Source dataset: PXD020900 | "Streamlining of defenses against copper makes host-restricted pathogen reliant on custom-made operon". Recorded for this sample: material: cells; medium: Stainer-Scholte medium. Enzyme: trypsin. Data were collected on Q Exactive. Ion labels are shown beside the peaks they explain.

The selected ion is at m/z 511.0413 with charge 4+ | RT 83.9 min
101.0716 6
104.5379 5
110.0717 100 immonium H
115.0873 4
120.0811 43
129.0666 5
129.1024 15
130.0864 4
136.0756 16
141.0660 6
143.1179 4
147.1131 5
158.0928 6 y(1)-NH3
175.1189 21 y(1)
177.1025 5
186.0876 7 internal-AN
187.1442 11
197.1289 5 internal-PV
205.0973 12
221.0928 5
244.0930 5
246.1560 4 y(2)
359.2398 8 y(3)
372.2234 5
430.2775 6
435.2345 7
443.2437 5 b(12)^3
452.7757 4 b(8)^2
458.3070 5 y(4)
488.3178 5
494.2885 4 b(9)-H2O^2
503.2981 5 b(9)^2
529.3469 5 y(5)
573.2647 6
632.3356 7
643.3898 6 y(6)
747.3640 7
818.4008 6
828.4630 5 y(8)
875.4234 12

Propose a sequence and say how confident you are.
HSTRPVLLTHANANAVIAR [99%]

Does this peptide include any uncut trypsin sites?
None present.